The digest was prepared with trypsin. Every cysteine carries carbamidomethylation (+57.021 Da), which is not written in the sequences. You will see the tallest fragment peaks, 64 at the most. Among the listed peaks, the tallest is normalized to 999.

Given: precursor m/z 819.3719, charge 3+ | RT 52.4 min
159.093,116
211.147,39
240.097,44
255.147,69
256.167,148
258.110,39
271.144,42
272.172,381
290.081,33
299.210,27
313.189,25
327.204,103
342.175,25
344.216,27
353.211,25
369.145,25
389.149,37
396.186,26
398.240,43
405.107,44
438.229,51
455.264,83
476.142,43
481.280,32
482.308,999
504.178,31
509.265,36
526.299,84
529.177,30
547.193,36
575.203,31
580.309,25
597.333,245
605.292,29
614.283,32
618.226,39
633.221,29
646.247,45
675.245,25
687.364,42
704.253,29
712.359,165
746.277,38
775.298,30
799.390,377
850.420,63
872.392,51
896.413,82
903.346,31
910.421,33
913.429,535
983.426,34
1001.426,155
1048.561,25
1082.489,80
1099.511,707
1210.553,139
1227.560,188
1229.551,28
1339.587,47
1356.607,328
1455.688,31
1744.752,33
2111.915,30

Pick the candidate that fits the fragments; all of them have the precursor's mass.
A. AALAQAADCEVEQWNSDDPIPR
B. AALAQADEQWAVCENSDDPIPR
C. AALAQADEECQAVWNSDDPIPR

A, sequence AALAQAADCEVEQWNSDDPIPR. b and y ions matched: 19 for A, 12 for B and 13 for C.

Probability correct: 0.99
Peaks accounted for: 159.09: immonium W, 211.15: internal-PI, 240.10: internal-EQ-H2O, 255.15: y2-NH3+, 256.17: b3+, 258.11: internal-EQ, 272.17: y2+, 290.08: internal-CE, 299.21: a4+, 313.19: internal-LAQ, 327.20: b4+, 342.18: internal-AQAA, 389.15: internal-CEV, 405.11: internal-DCE, 438.23: b5-NH3+, 455.26: b5+, 476.14: internal-ADCE, 482.31: y4+, 504.18: internal-DCEV, 509.27: b6-NH3+, 526.30: b6+, 580.31: b7-NH3+, 597.33: b7+, 605.29: y10-H2O++, 614.28: y10++, 712.36: b8+, 799.39: y7+, 872.39: b9+, 896.41: y8-NH3+, 913.43: y8+, 983.43: b10-H2O+, 1001.43: b10+, 1082.49: b11-H2O+, 1099.51: y9+, 1210.55: y10-NH3+, 1227.56: y10+, 1229.55: b12+, 1339.59: b13-H2O+, 1356.61: y11+, 1455.69: y12+, 1744.75: b16+, 2111.92: y18-H2O+